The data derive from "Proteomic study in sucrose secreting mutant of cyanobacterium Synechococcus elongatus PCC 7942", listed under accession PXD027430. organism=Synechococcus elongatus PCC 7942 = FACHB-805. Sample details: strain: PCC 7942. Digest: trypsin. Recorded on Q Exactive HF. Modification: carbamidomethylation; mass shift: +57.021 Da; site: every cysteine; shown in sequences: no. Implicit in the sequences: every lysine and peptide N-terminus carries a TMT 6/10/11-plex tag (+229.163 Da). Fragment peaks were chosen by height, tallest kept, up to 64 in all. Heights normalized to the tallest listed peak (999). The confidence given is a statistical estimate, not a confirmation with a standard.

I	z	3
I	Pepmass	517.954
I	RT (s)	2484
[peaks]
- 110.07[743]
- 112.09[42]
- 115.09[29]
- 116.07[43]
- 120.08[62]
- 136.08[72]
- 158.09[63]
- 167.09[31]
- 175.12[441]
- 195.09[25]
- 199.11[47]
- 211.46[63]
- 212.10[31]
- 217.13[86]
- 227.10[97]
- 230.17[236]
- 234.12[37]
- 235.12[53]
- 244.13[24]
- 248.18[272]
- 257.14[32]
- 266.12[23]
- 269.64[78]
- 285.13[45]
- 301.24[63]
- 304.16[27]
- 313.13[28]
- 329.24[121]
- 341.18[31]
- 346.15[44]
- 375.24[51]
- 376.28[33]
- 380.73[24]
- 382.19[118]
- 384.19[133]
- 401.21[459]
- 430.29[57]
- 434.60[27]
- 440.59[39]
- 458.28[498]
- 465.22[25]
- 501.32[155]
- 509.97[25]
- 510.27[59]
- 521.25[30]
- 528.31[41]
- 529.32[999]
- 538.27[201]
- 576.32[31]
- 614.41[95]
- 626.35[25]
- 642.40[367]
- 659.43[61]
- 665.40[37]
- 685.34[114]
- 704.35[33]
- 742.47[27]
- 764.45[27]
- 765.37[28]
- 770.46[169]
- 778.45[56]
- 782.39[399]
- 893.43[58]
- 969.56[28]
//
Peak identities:
b3	529.32
immonium H	110.07
b2	458.28
y3	401.21
y1	175.12
y6	782.39
b4	642.40
intact tag	230.17
y4	538.27
b5	770.46
a3	501.32
y3-NH3	384.19
b1	329.24
int(PFH)	382.19
y5	685.34
int(PE)	227.10
a4	614.41
y4++	269.64
a1	301.24
y1-NH3	158.09
immonium F	120.08
y7-NH3	893.43
a2	430.29
int(HP)	235.12
int(PE-CO)	199.11
int(FH)	285.13
immonium R-NH3	112.09
int(FH-CO)	257.14
b8++	576.32
y4-NH3	521.25
y6-NH3	765.37
a5	742.47
y2	304.16
Plausible peptides:
  VEALQPFHPER 0.99
Molecular formula: C68[13C]4H111N18[15N]O19
Theoretical neutral mass: 1550.8408 Da